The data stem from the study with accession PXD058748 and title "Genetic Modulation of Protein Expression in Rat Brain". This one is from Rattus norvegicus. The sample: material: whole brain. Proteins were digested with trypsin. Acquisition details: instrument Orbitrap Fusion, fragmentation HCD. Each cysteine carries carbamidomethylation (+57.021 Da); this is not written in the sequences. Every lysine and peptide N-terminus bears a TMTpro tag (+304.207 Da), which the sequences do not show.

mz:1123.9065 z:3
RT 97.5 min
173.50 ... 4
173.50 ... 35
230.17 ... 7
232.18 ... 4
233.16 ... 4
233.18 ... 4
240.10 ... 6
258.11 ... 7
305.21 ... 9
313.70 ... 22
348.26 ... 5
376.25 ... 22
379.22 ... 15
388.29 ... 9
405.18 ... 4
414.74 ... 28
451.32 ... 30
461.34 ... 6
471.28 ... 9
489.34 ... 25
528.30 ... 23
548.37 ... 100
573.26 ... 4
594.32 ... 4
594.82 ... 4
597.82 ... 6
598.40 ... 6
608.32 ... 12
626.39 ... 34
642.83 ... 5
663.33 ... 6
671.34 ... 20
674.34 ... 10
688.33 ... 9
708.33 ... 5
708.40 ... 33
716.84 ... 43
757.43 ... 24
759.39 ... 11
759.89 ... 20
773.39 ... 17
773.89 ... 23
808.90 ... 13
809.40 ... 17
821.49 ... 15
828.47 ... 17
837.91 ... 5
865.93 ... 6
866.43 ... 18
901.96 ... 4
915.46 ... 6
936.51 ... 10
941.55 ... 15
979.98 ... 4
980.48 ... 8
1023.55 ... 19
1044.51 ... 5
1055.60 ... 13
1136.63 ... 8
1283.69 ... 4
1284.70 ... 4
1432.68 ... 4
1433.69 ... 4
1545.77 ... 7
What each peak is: 451.32 [y1 +K], 548.37 [y2 +P], 708.40 [y3 +C], 821.49 [y4 +I], 936.51 [y5 +D], 1023.55 [y6 +S], 1136.63 [y7 +I], 1283.69 [y8 +F], 376.25 [b1 +A], 489.34 [b2 +I], 626.39 [b3 +H], 313.70 [b3²⁺], 757.43 [b4 +M], 379.22 [b4²⁺], 828.47 [b5 +A], 414.74 [b5²⁺], 941.55 [b6 +L], 471.28 [b6²⁺], 1055.60 [b7 +N], 528.30 [b7²⁺], 608.32 [b8²⁺ +C], 688.33 [b9²⁺ +C], 1432.68 [b10 +G], 716.84 [b10²⁺], 1545.77 [b11 +I], 773.39 [b11²⁺], 808.90 [b12²⁺ +A], 865.93 [b14²⁺ +GG], 915.46 [b15²⁺ +V], 979.98 [b16²⁺ +E], 708.33 [b10-NH3²⁺], 348.26 [a1], 461.34 [a2], 598.40 [a3], 240.10 [internal EQ-H2O], 258.11 [internal EQ], 405.18 [internal EQF], 305.21 [whole tag], 773.89 [b11²⁺+i], 809.40 [b12²⁺+i], 980.48 [b16²⁺+i], 1284.70 [y8+i], 1433.69 [b10+i]
ID: AIHMALNCCGIAGGVEQFISDICPK
Assignment confidence: 99%
PTMs: only the fixed ones
Formula: C133[13C]14H239N35[15N]4O42S4
Matched intensity: 79%
Backbone bonds with an ion: 23 of 24
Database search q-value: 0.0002
Measured neutral mass: 3368.698 Da